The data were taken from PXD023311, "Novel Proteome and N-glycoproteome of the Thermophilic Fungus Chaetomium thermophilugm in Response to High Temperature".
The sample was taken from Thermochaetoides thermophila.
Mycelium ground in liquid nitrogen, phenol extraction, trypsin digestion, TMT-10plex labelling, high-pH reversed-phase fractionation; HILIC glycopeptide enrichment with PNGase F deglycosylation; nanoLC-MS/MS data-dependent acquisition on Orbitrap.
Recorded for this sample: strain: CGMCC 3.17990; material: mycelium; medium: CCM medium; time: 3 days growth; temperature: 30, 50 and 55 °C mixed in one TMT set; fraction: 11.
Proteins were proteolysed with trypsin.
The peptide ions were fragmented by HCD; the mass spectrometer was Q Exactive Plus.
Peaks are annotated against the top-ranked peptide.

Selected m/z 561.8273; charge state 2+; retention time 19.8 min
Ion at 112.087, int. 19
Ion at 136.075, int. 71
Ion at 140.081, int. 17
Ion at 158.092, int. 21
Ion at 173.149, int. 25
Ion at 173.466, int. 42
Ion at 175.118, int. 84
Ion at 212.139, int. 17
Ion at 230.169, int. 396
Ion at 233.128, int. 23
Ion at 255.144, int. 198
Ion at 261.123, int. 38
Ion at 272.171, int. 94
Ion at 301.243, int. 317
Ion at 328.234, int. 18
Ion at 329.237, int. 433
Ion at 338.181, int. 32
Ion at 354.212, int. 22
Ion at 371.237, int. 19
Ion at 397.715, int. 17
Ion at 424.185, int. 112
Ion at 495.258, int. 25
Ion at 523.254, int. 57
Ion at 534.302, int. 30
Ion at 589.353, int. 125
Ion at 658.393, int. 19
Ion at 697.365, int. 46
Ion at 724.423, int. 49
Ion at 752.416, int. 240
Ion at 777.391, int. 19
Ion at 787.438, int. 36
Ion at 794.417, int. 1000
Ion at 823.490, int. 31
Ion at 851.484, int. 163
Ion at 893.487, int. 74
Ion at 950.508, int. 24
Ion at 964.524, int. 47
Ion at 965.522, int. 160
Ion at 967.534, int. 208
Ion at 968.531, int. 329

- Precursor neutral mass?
  The calculation (m/z − 1.00728) × 2 returns 1121.640 Da.

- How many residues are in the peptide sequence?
  The peptide is 7 residues long.

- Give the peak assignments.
  175.118: y1, 272.171: y2, 371.237: y3, 534.302: y4, 697.365: y5, 794.417: y6, 397.715: y6^2+, 329.237: b1, 589.353: b3, 752.416: b4, 851.484: b5, 158.092: y1-NH3, 255.144: y2-NH3, 354.212: y3-NH3, 777.391: y6-NH3, 301.243: a1, 724.423: a4, 823.490: a5, 233.128: internal PY-CO, 261.123: internal PY, 424.185: internal PYY, 523.254: internal PYYV, 112.087: Imm-R-NH3, 136.075: Imm-Y, 230.169: intact tag

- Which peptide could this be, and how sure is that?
  [+229.1629]-VPYYVPR
Estimated confidence: 99%
Also possible: nothing close

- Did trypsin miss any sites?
  There are none.